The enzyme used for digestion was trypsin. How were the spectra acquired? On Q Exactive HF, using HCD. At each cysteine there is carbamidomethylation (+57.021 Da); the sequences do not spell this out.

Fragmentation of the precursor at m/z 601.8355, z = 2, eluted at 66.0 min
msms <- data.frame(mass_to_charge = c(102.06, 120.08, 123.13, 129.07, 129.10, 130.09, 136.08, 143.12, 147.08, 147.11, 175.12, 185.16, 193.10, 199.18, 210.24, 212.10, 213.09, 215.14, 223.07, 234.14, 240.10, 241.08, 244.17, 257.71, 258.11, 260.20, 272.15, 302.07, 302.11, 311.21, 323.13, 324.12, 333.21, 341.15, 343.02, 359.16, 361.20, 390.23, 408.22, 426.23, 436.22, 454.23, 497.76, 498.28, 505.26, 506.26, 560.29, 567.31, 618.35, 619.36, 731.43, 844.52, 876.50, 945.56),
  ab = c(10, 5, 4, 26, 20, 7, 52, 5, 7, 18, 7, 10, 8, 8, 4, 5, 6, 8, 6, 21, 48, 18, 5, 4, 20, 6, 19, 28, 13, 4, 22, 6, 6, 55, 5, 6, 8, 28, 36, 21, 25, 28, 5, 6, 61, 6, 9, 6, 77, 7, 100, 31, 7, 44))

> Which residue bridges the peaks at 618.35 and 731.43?
Observed difference: 113.08. Matching residue: leucine or isoleucine (L/I). Residue mass: 113.08.

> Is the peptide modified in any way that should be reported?
Yes: deamidation on N7.

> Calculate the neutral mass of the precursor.
Evaluating 2 × (m/z − 1.00728) gives 1201.656 Da.

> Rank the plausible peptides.
1. EQTILLN(deam)GVSK (confidence 99%)

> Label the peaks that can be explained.
147.11	y(1)
234.14	y(2)
333.21	y(3)
390.23	y(4)
505.26	y(5)
618.35	y(6)
731.43	y(7)
844.52	y(8)
945.56	y(9)
258.11	b(2)
359.16	b(3)
129.10	y(1)-H2O
130.09	y(1)-NH3
240.10	b(2)-H2O
241.08	b(2)-NH3
341.15	b(3)-H2O
454.23	b(4)-H2O
567.31	b(5)-H2O
102.06	a(1)
215.14	TI internal

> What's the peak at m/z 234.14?
At m/z 234.14: y(2), corresponding to the last 2 residues (SK), charge 1+.